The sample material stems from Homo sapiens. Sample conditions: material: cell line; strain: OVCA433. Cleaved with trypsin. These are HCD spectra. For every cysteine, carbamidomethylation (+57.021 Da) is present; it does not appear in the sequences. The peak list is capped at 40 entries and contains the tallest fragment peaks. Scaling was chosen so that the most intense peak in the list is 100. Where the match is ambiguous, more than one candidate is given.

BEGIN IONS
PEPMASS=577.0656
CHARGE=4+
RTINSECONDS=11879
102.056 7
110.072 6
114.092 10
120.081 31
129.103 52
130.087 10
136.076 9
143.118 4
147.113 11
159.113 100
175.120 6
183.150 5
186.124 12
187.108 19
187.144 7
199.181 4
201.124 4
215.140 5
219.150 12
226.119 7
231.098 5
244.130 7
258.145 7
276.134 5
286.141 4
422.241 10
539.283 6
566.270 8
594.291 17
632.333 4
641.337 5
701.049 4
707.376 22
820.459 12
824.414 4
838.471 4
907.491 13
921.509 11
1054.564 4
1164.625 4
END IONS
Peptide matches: {"SVEEGKIDGIIDKTIIGDFQK": "90%"}
Modifications: none
Chemical formula: C102H169N25O35
Mass error: +5.2 ppm
Explained intensity: 75%
Organism: Homo sapiens
Order taken from the database: S1-V2, E3-K6, I7-I11, D12-K13, G17-D18, F19-Q20
Labelled peaks: 102.06 (imm E), 120.08 (imm F), 129.10 (y1-H2O), 130.09 (y1-NH3), 147.11 (y1), 159.11 (a2), 186.12 (int. GK), 187.11 (b2), 187.14 (int. TI-CO), 215.14 (int. TI), 244.13 (int. DK), 258.15 (y2-NH3), 276.13 (int. FQ), 286.14 (int. IDG), 422.24 (y3), 594.29 (y5), 707.38 (y6), 820.46 (y7), 838.47 (y15 2+), 921.51 (y8), 1164.63 (y10)